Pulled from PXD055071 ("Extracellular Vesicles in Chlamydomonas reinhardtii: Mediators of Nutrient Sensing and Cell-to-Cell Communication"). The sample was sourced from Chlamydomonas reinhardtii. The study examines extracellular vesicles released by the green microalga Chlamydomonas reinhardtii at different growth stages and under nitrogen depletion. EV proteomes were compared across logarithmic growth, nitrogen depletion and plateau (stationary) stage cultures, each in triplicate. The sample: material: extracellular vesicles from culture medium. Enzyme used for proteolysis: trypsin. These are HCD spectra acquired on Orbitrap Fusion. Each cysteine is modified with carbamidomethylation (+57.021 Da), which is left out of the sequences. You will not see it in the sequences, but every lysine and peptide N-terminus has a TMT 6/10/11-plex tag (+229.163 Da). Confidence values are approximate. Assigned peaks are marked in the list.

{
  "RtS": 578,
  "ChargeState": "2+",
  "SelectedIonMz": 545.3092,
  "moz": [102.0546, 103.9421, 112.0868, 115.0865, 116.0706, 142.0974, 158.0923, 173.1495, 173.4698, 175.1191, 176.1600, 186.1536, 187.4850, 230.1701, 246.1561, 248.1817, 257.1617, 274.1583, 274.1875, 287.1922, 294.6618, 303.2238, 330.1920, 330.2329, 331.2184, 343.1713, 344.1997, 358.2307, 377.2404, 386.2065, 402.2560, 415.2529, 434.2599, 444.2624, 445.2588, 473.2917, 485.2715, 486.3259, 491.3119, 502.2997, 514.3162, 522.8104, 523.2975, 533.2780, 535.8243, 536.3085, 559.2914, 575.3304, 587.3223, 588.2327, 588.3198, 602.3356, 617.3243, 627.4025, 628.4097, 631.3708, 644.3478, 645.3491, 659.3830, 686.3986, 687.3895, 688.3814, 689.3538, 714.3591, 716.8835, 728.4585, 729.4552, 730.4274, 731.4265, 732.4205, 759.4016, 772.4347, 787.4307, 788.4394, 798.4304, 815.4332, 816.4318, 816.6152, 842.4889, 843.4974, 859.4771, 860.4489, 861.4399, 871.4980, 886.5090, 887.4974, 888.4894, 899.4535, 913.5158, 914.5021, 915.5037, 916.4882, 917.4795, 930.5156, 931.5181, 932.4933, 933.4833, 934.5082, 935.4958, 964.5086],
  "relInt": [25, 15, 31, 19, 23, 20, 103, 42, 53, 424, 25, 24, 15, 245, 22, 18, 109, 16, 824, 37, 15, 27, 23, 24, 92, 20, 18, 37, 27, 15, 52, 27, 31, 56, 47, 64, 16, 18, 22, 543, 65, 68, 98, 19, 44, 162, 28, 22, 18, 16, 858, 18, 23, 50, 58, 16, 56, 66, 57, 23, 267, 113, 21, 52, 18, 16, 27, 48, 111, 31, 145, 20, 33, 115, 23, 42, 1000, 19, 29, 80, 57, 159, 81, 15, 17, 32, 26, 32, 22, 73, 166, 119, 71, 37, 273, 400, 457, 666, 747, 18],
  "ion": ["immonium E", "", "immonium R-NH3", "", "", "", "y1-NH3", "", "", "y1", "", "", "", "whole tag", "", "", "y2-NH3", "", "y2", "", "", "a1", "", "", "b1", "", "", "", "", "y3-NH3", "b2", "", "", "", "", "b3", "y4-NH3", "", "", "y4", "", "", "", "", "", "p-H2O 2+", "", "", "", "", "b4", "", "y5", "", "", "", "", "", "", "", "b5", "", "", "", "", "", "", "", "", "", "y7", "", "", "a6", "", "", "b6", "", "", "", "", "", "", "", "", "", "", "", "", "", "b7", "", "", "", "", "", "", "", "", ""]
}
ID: TAADVEVR [firm]
Chemical formula: C43[13C]4H81N12[15N]O16 | Calculated monoisotopic mass: 1088.6029 Da | Error: +0.9 ppm | Intensity explained: 50% | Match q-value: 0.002 | Protein: MIR domain-containing protein (CHLRE_16g665450v5, A0A2K3CTW4) | Measured neutral mass: 1088.604 Da